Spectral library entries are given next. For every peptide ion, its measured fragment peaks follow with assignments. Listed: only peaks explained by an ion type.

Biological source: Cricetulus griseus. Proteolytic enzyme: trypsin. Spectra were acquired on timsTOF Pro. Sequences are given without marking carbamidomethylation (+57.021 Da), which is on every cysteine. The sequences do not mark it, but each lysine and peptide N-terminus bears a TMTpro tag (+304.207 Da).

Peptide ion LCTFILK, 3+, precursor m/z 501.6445
120.082/100 imm(F)
305.215/12 whole tag
390.302/7 a1
418.300/25 b1
451.320/23 y1
550.332/6 a2
564.404/22 y2
578.329/27 b2
651.380/9 a3
661.363/13 b3-H2O
677.483/6 y3
679.373/26 b3
798.447/4 a4
826.451/5 b4
Estimated probability: 0.99

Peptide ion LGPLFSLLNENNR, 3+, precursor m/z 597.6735
120.081/100 imm(F)
175.120/6 y1
244.094/3 internal NE
386.178/2 y3-NH3
390.306/6 a1
403.204/4 y3
418.298/11 b1
447.323/2 a2
475.319/69 b2
514.237/3 y4-H2O
532.248/9 y4
572.371/4 b3
629.263/5 y5-NH3
646.288/41 y5
657.460/23 a4
685.455/41 b4
742.344/5 y6-NH3
759.372/39 y6
832.526/4 b5
872.457/11 y7
901.552/7 b6-H2O
919.559/6 b6
959.484/12 y8
1106.549/3 y9
Estimated probability: 0.99

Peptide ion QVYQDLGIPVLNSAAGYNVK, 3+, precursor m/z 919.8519
136.077/100 imm(Y)
451.316/75 y1
532.343/51 b2
664.431/34 y3
695.403/58 b3
823.452/39 b4
884.511/62 y5
921.470/18 b5-NH3
938.488/42 b5
955.556/20 y6
1051.587/18 b6
1108.600/65 b7
1221.680/26 b8
1222.683/29 b8 iso1
Estimated probability: 0.99

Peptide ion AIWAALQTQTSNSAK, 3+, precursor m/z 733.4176
159.093/56 imm(W)
376.250/13 b1
451.319/18 y1
461.339/4 a2
489.335/38 b2
522.355/19 y2
609.388/17 y3
647.424/6 a3
675.412/50 b3
723.429/20 y4
746.451/75 b4
792.447/2 y5-H2O
793.436/6 y5-NH3
810.465/20 y5
817.487/100 b5
894.484/6 y6-NH3
902.571/2 a6
911.511/14 y6
930.573/30 b6
1021.557/6 y7-H2O
1039.571/2 y7
1058.633/8 b7
1123.591/6 y8-NH3
1140.618/3 y8
Estimated probability: 0.99